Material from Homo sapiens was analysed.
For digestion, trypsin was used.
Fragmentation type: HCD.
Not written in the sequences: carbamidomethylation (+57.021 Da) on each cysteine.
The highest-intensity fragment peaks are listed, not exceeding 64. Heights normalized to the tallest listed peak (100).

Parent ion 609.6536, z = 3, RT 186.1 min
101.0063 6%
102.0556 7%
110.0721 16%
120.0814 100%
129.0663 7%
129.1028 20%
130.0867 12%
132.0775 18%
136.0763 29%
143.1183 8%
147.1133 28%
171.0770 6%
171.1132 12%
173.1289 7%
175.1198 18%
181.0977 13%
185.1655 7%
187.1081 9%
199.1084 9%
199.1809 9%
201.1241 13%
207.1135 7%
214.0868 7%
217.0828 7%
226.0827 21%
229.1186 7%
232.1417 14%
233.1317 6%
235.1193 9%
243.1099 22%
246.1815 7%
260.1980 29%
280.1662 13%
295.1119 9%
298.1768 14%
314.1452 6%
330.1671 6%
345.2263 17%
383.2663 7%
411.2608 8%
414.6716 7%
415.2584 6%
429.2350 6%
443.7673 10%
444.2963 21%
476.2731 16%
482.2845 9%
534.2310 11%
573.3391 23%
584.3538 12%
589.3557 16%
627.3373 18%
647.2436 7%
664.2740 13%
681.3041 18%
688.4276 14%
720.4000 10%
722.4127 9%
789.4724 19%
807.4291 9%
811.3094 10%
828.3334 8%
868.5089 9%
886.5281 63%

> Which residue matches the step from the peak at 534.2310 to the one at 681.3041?
Observed difference: 147.0731. Matching residue: phenylalanine (F). Residue mass: 147.0684.

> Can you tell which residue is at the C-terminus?
Lysine [K].

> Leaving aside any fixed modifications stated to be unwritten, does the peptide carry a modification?
Affirmative: oxidation on M7.

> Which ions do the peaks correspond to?
imm(F) 120.0814
internal-AG 129.0663
y1-H2O 129.1028
y1-NH3 130.0867
imm(Y) 136.0763
y1 147.1133
internal-PT-CO 171.1132
internal-TV-CO 173.1289
internal-PT-H2O 181.0977
internal-PT 199.1084
internal-TV 201.1241
internal-TD 217.0828
b2-NH3 226.0827
internal-DI 229.1186
b2 243.1099
y2 260.1980
internal-PTV-H2O 280.1662
internal-FM[Oxidation] 295.1119
internal-PTV 298.1768
b3 314.1452
internal-ITD 330.1671
internal-LPTV 411.2608
internal-TVIT 415.2584
internal-VITD 429.2350
y8++ 443.7673
y4 476.2731
b5 534.2310
y5 589.3557
internal-PTVITD 627.3373
b6-NH3 664.2740
b6 681.3041
y6 688.4276
y7 789.4724
b7-NH3 811.3094
b7 828.3334
y8-H2O 868.5089
y8 886.5281

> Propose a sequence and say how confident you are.
NQAGYFM[Oxidation]LPTVITDIK - 0.99

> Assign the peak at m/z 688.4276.
What appears at m/z 688.4276 is y6, namely the last 6 residues (VITDIK), charge 1+.

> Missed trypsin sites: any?
Zero missed sites.

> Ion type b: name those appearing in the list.
b2, b3, b5, b6 and b7.